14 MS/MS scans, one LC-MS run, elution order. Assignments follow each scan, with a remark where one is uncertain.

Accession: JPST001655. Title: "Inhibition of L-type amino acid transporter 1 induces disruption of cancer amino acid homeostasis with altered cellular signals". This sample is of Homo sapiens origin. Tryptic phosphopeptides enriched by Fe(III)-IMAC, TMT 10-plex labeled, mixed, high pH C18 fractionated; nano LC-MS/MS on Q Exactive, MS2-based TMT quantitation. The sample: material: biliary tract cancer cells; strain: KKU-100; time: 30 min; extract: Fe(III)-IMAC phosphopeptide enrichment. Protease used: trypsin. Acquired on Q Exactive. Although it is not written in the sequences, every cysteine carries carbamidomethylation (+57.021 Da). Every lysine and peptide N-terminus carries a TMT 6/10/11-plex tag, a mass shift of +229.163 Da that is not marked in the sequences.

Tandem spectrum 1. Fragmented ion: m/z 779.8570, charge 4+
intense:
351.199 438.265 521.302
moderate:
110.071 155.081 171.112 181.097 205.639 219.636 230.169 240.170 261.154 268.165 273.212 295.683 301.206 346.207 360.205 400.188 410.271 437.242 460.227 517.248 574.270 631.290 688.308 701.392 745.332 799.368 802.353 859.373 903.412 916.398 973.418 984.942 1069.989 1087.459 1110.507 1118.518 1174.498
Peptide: AHT(ph)PTPGIYM(ox)GRPTHSGGGGGGGGGGGGGGGGR
Match confidence: probable, 95%
Modifications: phosphorylation on T3 and oxidation on M10
Calculated mass: 3115.3995 Da
Precursor mass error: -0.2 ppm
Identified fragments: 460.227: y6, 517.248: y7, 574.270: y8, 631.290: y9, 688.308: y10, 745.332: y11, 802.353: y12, 859.373: y13, 916.398: y14, 973.418: y15, 1087.459: y17, 1174.498: y18, 301.206: b1, 438.265: b2, 219.636: b2^2, 521.302: b3-H3PO4, 261.154: b3-H3PO4^2, 799.368: b5-H2O, 360.205: b5-H3PO4^2, 400.188: b5-H2O^2, 437.242: b7-H3PO4^2, 273.212: a1, 410.271: a2, 155.081: int. PG, 171.112: int. GI, 268.165: int. PGI, 110.071: immonium H, 230.169: intact tag

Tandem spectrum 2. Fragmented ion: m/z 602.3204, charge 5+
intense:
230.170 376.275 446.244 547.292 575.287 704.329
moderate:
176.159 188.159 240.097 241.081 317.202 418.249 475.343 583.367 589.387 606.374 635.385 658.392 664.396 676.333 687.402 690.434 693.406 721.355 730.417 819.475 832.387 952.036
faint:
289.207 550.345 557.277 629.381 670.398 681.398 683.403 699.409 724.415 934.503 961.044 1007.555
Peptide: SEEEQS(ph)SSSVKKDETNVK
Match confidence: outside chance, 30%
Runners-up: SEEEQSS(ph)SSVKKDETNVK - outside chance, 30%; SEEEQSSSS(ph)VKKDETNVK - outside chance, 20%; SEEEQSSS(ph)SVKKDETNVK - outside chance, 20%
The peaks do not settle the modification site.
Identified fragments, assuming the first: 376.275: y1, 475.343: y2, 589.387: y3, 690.434: y4, 819.475: y5, 934.503: y6, 550.345: y8^3, 583.367: y9^3, 670.398: y12^3, 317.202: b1, 446.244: b2, 575.287: b3, 704.329: b4, 832.387: b5, 557.277: b3-H2O, 289.207: a1, 418.249: a2, 547.292: a3, 676.333: a4, 230.170: intact tag

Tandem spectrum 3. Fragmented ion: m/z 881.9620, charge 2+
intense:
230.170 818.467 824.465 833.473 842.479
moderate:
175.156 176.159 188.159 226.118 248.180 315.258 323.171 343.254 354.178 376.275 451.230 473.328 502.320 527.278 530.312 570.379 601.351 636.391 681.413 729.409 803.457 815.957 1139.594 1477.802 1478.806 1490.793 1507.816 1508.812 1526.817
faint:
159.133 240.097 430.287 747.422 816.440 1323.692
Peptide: LSS(ph)SASREPYK
Match confidence: uncertain, 50%
Runners-up: LSSS(ph)ASREPYK - outside chance, 25%; LSSSAS(ph)REPYK - outside chance, 15%
The peaks do not settle the modification site.
Identified fragments, assuming the first: 376.275: y1, 636.391: y3, 343.254: b1, 430.287: b2, 747.422: y4-H2O, 315.258: a1, 230.170: intact tag

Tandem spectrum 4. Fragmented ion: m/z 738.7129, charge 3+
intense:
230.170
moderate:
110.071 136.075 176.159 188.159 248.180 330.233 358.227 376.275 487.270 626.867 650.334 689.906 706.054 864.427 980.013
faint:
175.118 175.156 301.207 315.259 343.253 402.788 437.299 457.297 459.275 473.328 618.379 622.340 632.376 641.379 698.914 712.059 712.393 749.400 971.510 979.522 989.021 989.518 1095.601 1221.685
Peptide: QEYVDYSES(ph)AKK
Match confidence: probable, 90%
Runners-up: QEYVDYS(ph)ESAKK - outside chance, 10%
The peaks do not settle the modification site.
Modifications: phosphorylation on S9
Calculated mass: 2213.1226 Da
Precursor mass error: -2.6 ppm
Identified fragments, assuming the first: 376.275: y1, 402.788: y3^2, 358.227: b1, 487.270: b2, 650.334: b3, 749.400: b4, 864.427: b5, 437.299: y4-H3PO4^2, 626.867: y7-H3PO4^2, 330.233: a1, 459.275: a2, 622.340: a3, 706.054: parent-H3PO4^3, 136.075: immonium Y, 230.170: intact tag

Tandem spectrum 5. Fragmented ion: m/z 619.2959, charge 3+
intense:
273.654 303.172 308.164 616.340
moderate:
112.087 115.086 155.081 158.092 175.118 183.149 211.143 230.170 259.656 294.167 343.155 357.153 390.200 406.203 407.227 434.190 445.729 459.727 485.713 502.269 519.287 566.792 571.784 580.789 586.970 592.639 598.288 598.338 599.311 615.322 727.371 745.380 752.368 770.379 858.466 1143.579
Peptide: CRS(ph)PGMLEPLGSSR
Match confidence: secure, 99%
Modifications: phosphorylation on S3
Calculated mass: 1854.8684 Da
Precursor mass error: -1.4 ppm
Identified fragments: 175.118: y1, 406.203: y4, 519.287: y5, 616.340: y6, 745.380: y7, 858.466: y8, 1143.579: y11, 390.200: b1, 273.654: b2^2, 357.153: b3^2, 434.190: b5^2, 158.092: y1-NH3, 599.311: y6-NH3, 727.371: y7-H2O, 615.322: b3-H3PO4, 308.164: b3-H3PO4^2, 571.784: b8-H3PO4^2, 155.081: int. PG, 183.149: int. PL-CO, 211.143: int. PL, 112.087: immonium R-NH3, 230.170: intact tag

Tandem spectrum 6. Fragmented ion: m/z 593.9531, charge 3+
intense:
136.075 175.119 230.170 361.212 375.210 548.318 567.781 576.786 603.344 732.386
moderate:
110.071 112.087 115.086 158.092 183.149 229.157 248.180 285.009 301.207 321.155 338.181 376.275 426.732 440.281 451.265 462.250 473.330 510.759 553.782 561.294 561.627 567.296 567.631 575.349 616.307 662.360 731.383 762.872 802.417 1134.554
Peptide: ARYEMAS(ph)NPLYR
Match confidence: secure, 99%
Modifications: phosphorylation on S7
Calculated mass: 1778.8378 Da
Precursor mass error: -0.2 ppm
Identified fragments: 175.119: y1, 338.181: y2, 451.265: y3, 548.318: y4, 662.360: y5, 301.207: b1, 229.157: b2^2, 375.210: b4^2, 158.092: y1-NH3, 321.155: y2-NH3, 731.383: y6-H3PO4, 802.417: y7-H3PO4, 440.281: b2-NH3, 603.344: b3-NH3, 732.386: b4-NH3, 510.759: b7-H3PO4^2, 1134.554: b8-H3PO4, 567.781: b8-H3PO4^2, 616.307: b9-H3PO4^2, 561.294: parent-H3PO4^3, 112.087: immonium R-NH3, 136.075: immonium Y, 230.170: intact tag, 561.627: parent-H3PO4^3 isotope

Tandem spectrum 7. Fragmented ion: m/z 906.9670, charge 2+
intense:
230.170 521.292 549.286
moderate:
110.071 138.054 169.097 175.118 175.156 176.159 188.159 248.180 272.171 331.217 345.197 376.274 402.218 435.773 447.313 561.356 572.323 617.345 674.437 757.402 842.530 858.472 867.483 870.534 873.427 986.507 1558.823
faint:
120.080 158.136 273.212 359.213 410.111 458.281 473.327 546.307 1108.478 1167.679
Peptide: DGFPSGT(ph)PALNAK
Match confidence: favoured, 75%
Runners-up: DGFPS(ph)GTPALNAK - outside chance, 20%
The peaks do not settle the modification site.
Identified fragments, assuming the first: 376.274: y1, 447.313: y2, 561.356: y3, 674.437: y4, 842.530: y6, 345.197: b1, 402.218: b2, 549.286: b3, 873.427: b7-H3PO4, 521.292: a3, 120.080: immonium F, 230.170: intact tag

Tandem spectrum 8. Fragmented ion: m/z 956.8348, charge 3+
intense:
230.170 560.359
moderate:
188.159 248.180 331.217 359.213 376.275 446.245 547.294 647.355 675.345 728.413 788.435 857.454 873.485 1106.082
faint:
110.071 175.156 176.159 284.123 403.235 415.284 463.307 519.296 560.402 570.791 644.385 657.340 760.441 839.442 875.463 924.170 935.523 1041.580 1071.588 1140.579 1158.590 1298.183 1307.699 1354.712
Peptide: ESTQLS(ph)PADLTEGKPTDPSK
Match confidence: uncertain, 55%
Runners-up: ESTQLSPADLT(ph)EGKPTDPSK - uncertain, 45%
The peaks do not settle the modification site.
Identified fragments, assuming the first: 376.275: y1, 463.307: y2, 560.359: y3, 873.485: y6, 644.385: y8^2, 359.213: b1, 446.245: b2, 547.294: b3, 675.345: b4, 788.435: b5, 657.340: b4-H2O, 857.454: b6-H3PO4, 1140.579: b9-H3PO4, 1354.712: b11-H3PO4, 1106.082: b17-H3PO4^2, 331.217: a1, 519.296: a3, 647.355: a4, 760.441: a5, 924.170: parent-H3PO4^3, 284.123: int. PAD, 415.284: int. GK, 230.170: intact tag

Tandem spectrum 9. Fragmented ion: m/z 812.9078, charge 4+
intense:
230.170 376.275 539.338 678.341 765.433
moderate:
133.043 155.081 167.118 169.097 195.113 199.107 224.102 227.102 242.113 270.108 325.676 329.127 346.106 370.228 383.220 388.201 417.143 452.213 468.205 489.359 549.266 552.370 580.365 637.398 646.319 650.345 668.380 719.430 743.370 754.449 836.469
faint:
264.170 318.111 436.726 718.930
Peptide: AS(ph)PLPPPPPPPGAEPACPGSSAAAPEYK
Match confidence: probable, 90%
Modifications: phosphorylation on S2
Calculated mass: 3247.6030 Da
Precursor mass error: -0.3 ppm
Identified fragments: 376.275: y1, 539.338: y2, 668.380: y3, 765.433: y4, 383.220: y4^2, 836.469: y5, 468.205: b2, 678.341: b4, 370.228: b2-H3PO4, 580.365: b4-H3PO4, 650.345: a4, 155.081: int. PG, 167.118: int. PP-CO, 169.097: int. PA, 195.113: int. PP, 199.107: int. EP-CO, 224.102: int. PGS-H2O, 227.102: int. EP, 242.113: int. PGS, 329.127: int. PAC, 452.213: int. PPGAE, 549.266: int. PPPGAE, 133.043: immonium C(cam), 230.170: intact tag

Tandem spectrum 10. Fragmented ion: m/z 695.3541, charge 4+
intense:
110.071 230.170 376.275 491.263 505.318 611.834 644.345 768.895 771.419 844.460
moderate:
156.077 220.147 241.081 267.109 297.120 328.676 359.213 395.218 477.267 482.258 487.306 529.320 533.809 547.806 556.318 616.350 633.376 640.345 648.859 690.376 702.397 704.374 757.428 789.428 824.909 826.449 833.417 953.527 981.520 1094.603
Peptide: EGLDISHLQGQEELLSS(ph)QEK
Match confidence: probable, 85%
Runners-up: EGLDISHLQGQEELLS(ph)SQEK - outside chance, 10%
The peaks do not settle the modification site.
Modifications: phosphorylation on S17
Calculated mass: 2777.3890 Da
Precursor mass error: -0.6 ppm
Identified fragments, assuming the first: 376.275: y1, 505.318: y2, 633.376: y3, 359.213: b1, 529.320: b3, 644.345: b4, 757.428: b5, 844.460: b6, 981.520: b7, 491.263: b7^2, 1094.603: b8, 547.806: b8^2, 611.834: b9^2, 640.345: b10^2, 704.374: b11^2, 768.895: b12^2, 833.417: b13^2, 487.306: y2-H2O, 616.350: y3-NH3, 702.397: y4-H3PO4, 789.428: y5-H3PO4, 395.218: y5-H3PO4^2, 826.449: b6-H2O, 482.258: b7-H2O^2, 824.909: b13-NH3^2, 953.527: a7, 110.071: immonium H, 230.170: intact tag

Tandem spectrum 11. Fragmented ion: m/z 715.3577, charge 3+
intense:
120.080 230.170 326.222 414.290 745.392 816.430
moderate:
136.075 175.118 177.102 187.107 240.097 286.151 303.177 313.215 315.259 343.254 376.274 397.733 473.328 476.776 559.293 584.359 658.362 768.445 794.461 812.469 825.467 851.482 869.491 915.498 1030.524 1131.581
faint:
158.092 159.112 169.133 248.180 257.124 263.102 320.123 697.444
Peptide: IATS(ph)LDGFDVASVQQQR
Match confidence: favoured, 70%
Runners-up: IAT(ph)SLDGFDVASVQQQR - outside chance, 30%
The peaks do not settle the modification site.
Identified fragments, assuming the first: 175.118: y1, 303.177: y2, 559.293: y4, 658.362: y5, 745.392: y6, 816.430: y7, 915.498: y8, 1030.524: y9, 343.254: b1, 414.290: b2, 158.092: y1-NH3, 286.151: y2-NH3, 584.359: b4-H3PO4, 697.444: b5-H3PO4, 812.469: b6-H3PO4, 869.491: b7-H3PO4, 1131.581: b9-H3PO4, 315.259: a1, 159.112: int. SV-CO, 187.107: int. SV, 257.124: int. QQ, 263.102: int. FD, 320.123: int. DGF, 120.080: immonium F, 230.170: intact tag

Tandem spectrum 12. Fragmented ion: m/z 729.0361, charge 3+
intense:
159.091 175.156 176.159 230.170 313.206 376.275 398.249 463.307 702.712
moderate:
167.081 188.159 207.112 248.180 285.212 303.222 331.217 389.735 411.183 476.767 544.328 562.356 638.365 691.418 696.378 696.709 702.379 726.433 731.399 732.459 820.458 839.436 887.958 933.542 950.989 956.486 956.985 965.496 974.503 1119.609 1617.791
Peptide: T(ph)PSEADRWLEEVSK
Match confidence: secure, 98%
Modifications: phosphorylation on T1
Calculated mass: 2184.0870 Da
Precursor mass error: -0.2 ppm
Identified fragments: 376.275: y1, 463.307: y2, 691.418: y4, 820.458: y5, 933.542: y6, 638.365: y8^2, 731.399: y10^2, 839.436: y12^2, 887.958: y13^2, 411.183: b1, 696.378: parent-H3PO4^3, 159.091: immonium W, 230.170: intact tag, 696.709: parent-H3PO4^3 isotope

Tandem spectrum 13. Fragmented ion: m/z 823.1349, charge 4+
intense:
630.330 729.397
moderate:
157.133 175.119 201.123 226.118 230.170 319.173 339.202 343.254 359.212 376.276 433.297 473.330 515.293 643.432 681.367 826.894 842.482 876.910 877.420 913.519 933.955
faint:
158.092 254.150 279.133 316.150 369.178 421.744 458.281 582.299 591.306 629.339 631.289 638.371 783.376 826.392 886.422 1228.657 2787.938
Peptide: EVGDVIALSDITS(ph)SGAADRSQEPS(ph)PVGSR
Match confidence: outside chance, 25%
Runners-up: EVGDVIALSDITSSGAADRS(ph)QEPS(ph)PVGSR - outside chance, 20%; EVGDVIALSDIT(ph)SSGAADRSQEPS(ph)PVGSR - outside chance, 20%; EVGDVIALSDITSS(ph)GAADRSQEPS(ph)PVGSR - outside chance, 20%
The peaks do not settle the modification site.
Identified fragments, assuming the first: 175.119: y1, 319.173: y3, 359.212: b1, 458.281: b2, 630.330: b4, 729.397: b5, 842.482: b6, 913.519: b7, 1228.657: b10, 158.092: y1-NH3, 681.367: y7-H3PO4, 591.306: y11-H3PO4^2, 631.289: y11-H2O^2, 201.123: int. LS, 254.150: int. PVG, 316.150: int. LSD, 230.170: intact tag

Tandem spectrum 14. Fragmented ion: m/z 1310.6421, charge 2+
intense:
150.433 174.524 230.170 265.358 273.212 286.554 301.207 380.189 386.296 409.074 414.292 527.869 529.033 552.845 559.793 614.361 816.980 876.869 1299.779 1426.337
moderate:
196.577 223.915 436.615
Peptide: AILGSY(ph)DSELTPAEYSPQLTR
Match confidence: outside chance, 20%
Runners-up: AILGS(ph)YDSELTPAEYSPQLTR - outside chance, 15%; AILGSYDSELTPAEYS(ph)PQLTR - outside chance, 10%; AILGSYDS(ph)ELTPAEYSPQLTR - outside chance, 5%
The peaks do not settle the modification site.
Identified fragments, assuming the first: 614.361: y5, 301.207: b1, 414.292: b2, 273.212: a1, 386.296: a2, 230.170: intact tag